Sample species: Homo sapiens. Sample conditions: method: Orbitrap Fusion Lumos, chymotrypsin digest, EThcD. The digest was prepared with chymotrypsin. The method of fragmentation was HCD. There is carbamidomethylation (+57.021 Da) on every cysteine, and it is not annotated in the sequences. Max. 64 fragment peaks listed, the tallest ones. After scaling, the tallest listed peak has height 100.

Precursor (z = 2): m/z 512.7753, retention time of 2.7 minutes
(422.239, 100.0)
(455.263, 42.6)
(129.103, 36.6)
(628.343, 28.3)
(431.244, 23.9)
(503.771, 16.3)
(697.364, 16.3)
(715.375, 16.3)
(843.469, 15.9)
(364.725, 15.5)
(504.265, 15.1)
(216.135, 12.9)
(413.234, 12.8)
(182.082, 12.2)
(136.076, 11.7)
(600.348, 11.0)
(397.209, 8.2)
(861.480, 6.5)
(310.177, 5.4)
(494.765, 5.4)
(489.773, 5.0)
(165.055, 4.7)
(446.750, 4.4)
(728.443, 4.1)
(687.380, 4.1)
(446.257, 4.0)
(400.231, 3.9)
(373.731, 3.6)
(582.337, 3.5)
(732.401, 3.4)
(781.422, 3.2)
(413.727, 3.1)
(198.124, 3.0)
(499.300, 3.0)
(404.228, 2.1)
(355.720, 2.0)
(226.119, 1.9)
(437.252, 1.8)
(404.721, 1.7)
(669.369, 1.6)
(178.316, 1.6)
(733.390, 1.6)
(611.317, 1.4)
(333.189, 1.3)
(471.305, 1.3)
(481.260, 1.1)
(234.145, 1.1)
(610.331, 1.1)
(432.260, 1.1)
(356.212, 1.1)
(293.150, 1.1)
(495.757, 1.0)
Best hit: DKRVESKY
Est. probability: 0.99
Could also be: none close
Mods: none | Monoisotopic mass: 1023.5349 Da | Matched intensity: 73% | Bonds covered: 7 of 7 | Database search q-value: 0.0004 | Protein: Immunoglobulin heavy constant gamma 4 (IGHG4, P01861) | Neutral mass: 1023.536 Da | Stretches of unproven order: none
Peak identities:
- y1, 182.08
- y2, 310.18
- y3, 397.21
- y6, 781.42
- y7 2+, 455.26
- b3, 400.23
- b4, 499.30
- b5, 628.34
- b6, 715.38
- b7, 843.47
- b7 2+, 422.24
- y2-NH3, 293.15
- y7-H2O 2+, 446.26
- y7-NH3 2+, 446.75
- b2-H2O, 226.12
- b5-H2O, 610.33
- b5-NH3, 611.32
- b6-H2O, 697.36
- b7-H2O 2+, 413.23
- b7-NH3 2+, 413.73
- a2, 216.14
- a4, 471.31
- a5, 600.35
- a6, 687.38
- p-H2O 2+, 503.77
- p-NH3 2+, 504.27
- Imm-Y, 136.08